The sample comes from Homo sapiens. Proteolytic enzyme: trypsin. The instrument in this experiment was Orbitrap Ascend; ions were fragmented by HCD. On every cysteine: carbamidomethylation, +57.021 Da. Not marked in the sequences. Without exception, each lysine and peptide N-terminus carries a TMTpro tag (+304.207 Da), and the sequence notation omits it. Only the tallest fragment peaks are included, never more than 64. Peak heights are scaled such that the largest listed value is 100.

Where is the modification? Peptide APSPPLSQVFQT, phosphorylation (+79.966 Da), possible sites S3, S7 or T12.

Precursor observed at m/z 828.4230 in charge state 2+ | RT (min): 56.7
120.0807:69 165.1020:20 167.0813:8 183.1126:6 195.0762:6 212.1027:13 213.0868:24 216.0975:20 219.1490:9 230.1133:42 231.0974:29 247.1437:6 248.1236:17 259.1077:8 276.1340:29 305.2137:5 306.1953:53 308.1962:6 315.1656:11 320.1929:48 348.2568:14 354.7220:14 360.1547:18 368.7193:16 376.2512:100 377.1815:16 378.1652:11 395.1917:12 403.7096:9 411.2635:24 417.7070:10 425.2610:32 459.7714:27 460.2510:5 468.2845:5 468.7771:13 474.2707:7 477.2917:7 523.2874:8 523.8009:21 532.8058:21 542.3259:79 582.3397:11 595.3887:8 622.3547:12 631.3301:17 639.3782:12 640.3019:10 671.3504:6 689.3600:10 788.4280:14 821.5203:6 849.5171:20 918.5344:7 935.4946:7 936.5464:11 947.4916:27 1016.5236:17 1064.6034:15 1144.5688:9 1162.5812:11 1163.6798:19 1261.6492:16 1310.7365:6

APS[Phospho]PPLSQVFQT, with S3 as the site. When tested against b3 at 640.3019 and b6 at 947.4916, the placement at S3 holds and the placement at S7 does not. S3 fits y2 at 248.1236, b6 at 947.4916 and b9 at 1261.6492; the alternative, T12, fails to.

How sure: 0.99
Labelled peaks: 120.0807: F immonium, 216.0975: internal SQ, 219.1490: internal VF-CO, 230.1133: y2-H2O, 231.0974: y2-NH3, 247.1437: internal VF, 248.1236: y2, 276.1340: internal FQ, 305.2137: whole tag, 308.1962: internal PPL, 315.1656: internal SQV, 348.2568: a1, 376.2512: b1, 377.1815: y3-H2O, 378.1652: y3-NH3, 395.1917: y3, 523.2874: internal PPLSQ, 542.3259: b3-H3PO4, 622.3547: internal PPLSQV, 639.3782: b4-H3PO4, 640.3019: b3, 849.5171: b6-H3PO4, 936.5464: b7-H3PO4, 947.4916: b6, 1064.6034: b8-H3PO4, 1144.5688: b8-H2O, 1162.5812: b8, 1163.6798: b9-H3PO4, 1261.6492: b9, 1310.7365: b10-H3PO4